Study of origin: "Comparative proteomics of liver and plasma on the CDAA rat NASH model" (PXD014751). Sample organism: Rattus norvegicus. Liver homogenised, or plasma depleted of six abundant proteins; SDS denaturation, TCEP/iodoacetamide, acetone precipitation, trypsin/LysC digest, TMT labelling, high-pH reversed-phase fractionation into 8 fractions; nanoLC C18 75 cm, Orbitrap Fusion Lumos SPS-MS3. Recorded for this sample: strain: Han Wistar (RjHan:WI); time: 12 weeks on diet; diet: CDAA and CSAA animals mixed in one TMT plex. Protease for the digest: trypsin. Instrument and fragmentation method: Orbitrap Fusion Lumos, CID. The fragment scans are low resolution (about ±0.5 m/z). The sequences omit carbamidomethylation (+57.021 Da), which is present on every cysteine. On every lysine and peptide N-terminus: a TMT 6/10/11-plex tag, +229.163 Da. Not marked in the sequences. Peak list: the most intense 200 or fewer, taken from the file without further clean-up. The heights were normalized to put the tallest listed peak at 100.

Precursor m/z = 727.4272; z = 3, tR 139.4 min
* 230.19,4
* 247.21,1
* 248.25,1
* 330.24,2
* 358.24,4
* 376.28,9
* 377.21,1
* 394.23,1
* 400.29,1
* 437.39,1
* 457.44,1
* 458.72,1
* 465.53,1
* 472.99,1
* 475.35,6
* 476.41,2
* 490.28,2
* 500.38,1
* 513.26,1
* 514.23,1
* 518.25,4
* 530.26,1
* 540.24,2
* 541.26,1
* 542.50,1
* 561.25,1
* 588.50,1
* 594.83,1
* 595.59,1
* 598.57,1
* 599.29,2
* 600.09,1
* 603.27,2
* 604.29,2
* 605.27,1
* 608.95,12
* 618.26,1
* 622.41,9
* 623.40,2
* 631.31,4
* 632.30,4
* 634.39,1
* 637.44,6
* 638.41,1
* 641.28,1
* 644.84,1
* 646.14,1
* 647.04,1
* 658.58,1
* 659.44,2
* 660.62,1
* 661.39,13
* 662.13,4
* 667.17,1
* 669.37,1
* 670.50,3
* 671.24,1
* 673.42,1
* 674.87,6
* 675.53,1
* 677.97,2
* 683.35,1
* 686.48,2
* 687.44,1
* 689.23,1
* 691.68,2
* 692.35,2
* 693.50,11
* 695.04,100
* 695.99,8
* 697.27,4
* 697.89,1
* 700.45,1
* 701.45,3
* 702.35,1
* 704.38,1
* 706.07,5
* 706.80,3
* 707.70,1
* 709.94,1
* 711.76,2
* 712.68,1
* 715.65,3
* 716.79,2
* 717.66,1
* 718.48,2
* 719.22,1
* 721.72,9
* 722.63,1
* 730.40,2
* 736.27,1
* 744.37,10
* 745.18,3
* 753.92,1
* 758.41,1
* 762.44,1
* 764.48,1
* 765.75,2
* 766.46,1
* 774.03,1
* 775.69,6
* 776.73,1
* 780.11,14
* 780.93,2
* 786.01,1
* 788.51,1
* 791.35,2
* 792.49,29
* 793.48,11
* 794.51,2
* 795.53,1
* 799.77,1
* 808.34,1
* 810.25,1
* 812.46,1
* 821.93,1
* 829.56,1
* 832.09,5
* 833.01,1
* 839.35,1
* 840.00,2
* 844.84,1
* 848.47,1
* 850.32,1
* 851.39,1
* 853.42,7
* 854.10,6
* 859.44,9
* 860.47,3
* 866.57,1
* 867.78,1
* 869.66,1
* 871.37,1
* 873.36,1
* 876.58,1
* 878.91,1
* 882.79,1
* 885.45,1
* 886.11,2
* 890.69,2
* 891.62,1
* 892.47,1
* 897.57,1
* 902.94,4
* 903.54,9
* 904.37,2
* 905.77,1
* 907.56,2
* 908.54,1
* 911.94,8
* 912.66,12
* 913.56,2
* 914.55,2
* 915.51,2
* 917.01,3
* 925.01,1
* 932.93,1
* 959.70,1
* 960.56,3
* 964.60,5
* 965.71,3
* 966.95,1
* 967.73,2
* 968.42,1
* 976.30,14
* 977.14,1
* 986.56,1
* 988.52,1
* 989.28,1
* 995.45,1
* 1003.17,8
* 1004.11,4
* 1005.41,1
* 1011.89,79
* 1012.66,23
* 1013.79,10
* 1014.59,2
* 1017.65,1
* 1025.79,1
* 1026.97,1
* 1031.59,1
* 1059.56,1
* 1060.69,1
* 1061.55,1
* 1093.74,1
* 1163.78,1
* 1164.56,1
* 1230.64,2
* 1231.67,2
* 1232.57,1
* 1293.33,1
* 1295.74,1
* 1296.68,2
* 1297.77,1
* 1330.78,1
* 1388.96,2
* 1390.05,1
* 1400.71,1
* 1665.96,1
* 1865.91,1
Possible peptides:
  QCLVEKGDVAFVK [0.99]
Modifications: only the fixed ones
Molecular formula: C90[13C]12H169N20[15N]3O26S
Bond coverage: 11 of 12
Observed mass: 2179.260 Da
Peak annotations: y1+ at 376.28 | y2+ at 475.35 | y3+ at 622.41 | y4+ at 693.50 | y5+ at 792.49 | y7+ at 964.60 | y8++ at 661.39 | y10++ at 775.69 | y11++ at 832.09 | y12++ at 911.94 | b2+ at 518.25 | b3+ at 631.31 | b5+ at 859.44 | b6++ at 608.95 | b7++ at 637.44 | b8++ at 695.04 | b9++ at 744.37 | b10++ at 780.11 | b11++ at 853.42 | parent-H2O+++ at 721.72 | y1+ 13C at 377.21 | y2+ 13C at 476.41 | y3+ 13C at 623.40 | y5+ 13C at 793.48 | b5+ 13C at 860.47 | y7+ 13C at 965.71